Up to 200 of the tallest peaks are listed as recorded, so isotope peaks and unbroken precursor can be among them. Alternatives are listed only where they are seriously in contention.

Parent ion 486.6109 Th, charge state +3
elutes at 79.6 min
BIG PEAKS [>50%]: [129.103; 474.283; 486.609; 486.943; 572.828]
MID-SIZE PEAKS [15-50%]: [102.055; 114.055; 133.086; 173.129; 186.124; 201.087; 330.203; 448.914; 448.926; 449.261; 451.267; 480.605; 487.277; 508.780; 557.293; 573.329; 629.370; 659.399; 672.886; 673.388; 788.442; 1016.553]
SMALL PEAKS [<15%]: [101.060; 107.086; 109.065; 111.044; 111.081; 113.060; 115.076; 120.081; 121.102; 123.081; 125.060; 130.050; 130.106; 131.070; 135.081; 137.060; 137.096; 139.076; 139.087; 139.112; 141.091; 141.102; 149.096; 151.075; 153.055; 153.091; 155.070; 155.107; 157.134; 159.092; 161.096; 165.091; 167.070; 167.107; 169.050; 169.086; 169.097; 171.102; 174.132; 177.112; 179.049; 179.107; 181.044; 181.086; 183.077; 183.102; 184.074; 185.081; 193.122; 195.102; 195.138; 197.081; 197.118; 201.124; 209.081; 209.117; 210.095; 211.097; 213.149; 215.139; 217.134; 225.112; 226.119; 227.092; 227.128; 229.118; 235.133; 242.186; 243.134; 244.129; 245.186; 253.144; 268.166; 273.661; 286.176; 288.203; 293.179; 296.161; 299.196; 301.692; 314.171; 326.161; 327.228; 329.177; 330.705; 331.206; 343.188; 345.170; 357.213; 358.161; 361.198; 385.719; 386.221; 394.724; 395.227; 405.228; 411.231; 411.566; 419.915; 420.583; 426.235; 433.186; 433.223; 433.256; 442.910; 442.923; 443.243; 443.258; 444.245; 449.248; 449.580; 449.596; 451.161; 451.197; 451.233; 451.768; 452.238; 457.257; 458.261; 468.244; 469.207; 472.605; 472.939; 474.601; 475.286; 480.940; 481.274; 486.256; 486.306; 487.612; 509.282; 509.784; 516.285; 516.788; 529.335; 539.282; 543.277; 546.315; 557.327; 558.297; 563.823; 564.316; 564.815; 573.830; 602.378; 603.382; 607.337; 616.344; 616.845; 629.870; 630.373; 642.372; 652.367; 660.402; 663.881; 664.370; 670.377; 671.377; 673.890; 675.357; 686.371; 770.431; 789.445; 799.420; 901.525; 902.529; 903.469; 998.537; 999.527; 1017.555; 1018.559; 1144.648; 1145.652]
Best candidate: (+42.01)-ASLKDLEGKWRL (confident, 99%)
PTMs: acetylation on the N-terminus | Chemical formula: C66H108N18O19 | Calculated monoisotopic mass: 1456.8038 Da | Bond coverage: 10 of 11 | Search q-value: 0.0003 | Protein match: Fatty acid-binding protein 5 (Fabp5, Q05816) | Precursor neutral mass: 1456.811 Da | Order not shown by the fragments: R11-L12
Ion assignments: y2+ at 288.203; y3+ at 474.283; y4+ at 602.378; y4++ at 301.692; y5+ at 659.399; y5++ at 330.203; y6+ at 788.442; y6++ at 394.724; y7+ at 901.525; y7++ at 451.267; y8+ at 1016.553; y8++ at 508.780; y9+ at 1144.648; y9++ at 572.828; y10++ at 629.370; y10+++ at 419.915; y11++ at 672.886; y11+++ at 448.926; b1+ at 114.055; b2+ at 201.087; b3+ at 314.171; b5+ at 557.293; b6+ at 670.377; b7+ at 799.420; y3-NH3+ at 457.257; y4-NH3++ at 293.179; y5-NH3+ at 642.372; y6-H2O+ at 770.431; y6-H2O++ at 385.719; y8-H2O+ at 998.537; y8-NH3+ at 999.527; y9-H2O++ at 563.823; y9-NH3++ at 564.316; y11-H2O++ at 663.881; y11-NH3++ at 664.370; b2-H2O+ at 183.077; b3-H2O+ at 296.161; b5-H2O+ at 539.282; b6-H2O+ at 652.367; a3+ at 286.176; p-H2O+++ at 480.605; p+++ at 486.609; SL-CO internal at 173.129; GK internal at 186.124; SL internal at 201.124; LE-CO internal at 215.139; DL internal at 229.118; LK internal at 242.186; LE internal at 243.134; KD internal at 244.129; WR internal at 343.188; LKD internal at 357.213; DLE internal at 358.161; SLKD internal at 444.245; KDLE internal at 486.256; imm E at 102.055; imm W at 159.092; SL-CO internal M+1 at 174.132; y5++ M+1 at 330.705; y5++ M+2 at 331.206; y6-H2O++ M+1 at 386.221; y6++ M+1 at 395.227; y11+++ M+1 at 449.261; y11+++ M+2 at 449.596; y7++ M+1 at 451.768; y3+ M+1 at 475.286; p-H2O+++ M+1 at 480.940; p-H2O+++ M+2 at 481.274; p+++ M+1 at 486.943; p+++ M+2 at 487.277; p+++ M+3 at 487.612; y8++ M+1 at 509.282; y8++ M+2 at 509.784; b5+ M+1 at 558.297; y9-NH3++ M+1 at 564.815; y9++ M+1 at 573.329; y9++ M+2 at 573.830; y4+ M+1 at 603.382; y10++ M+1 at 629.870; y10++ M+2 at 630.373; y5+ M+1 at 660.402; b6+ M+1 at 671.377; y11++ M+1 at 673.388; y11++ M+2 at 673.890; y6+ M+1 at 789.445; y7+ M+1 at 902.529; y8+ M+1 at 1017.555; y8+ M+2 at 1018.559; y9+ M+1 at 1145.652

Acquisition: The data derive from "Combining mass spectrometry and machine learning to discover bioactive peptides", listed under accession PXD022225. The origin of the sample is Mus musculus. Sample conditions: material: brain; strain: C57BL/KS; genotype: Lepr db/+; health: lean control; time: age 15 weeks. No protease step here; the peptides were measured undigested. Precursors were fragmented using HCD.